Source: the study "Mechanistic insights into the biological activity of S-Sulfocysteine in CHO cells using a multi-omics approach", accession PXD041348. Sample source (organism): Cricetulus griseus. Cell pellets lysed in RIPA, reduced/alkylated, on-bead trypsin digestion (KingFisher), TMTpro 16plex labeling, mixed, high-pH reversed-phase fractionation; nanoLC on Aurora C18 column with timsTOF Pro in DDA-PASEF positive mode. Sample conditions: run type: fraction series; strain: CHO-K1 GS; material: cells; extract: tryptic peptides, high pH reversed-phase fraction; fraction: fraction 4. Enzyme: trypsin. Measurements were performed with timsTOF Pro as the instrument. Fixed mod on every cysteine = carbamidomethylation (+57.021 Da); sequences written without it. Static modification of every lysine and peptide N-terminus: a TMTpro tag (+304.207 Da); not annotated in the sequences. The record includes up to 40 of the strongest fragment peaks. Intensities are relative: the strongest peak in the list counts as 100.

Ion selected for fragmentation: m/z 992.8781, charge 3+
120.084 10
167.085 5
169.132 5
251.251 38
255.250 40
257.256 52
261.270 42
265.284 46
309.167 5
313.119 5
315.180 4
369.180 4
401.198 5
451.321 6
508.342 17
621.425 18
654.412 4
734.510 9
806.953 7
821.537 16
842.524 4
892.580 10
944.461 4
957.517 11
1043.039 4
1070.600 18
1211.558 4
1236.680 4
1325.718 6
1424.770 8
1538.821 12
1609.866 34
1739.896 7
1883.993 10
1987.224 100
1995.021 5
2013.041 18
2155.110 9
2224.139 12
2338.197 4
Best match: HLVMGDIPSAVNAFQEAASLLGK (good)
Precursor mass error: -9.2 ppm; Backbone bonds with an ion: 12 of 22; Organism: Cricetulus griseus; Precursor neutral mass: 2975.612 Da
Matched peaks: y1 451.321 | y2 508.342 | y3 621.425 | y4 734.510 | y5 821.537 | y6 892.580 | b6 957.517 | b7 1070.600 | b10 1325.718 | b11 1424.770 | b12 1538.821 | b13 1609.866 | b17(2+) 1043.039 | b9-H2O 1236.680 | b14-NH3 1739.896 | b20-H2O 2338.197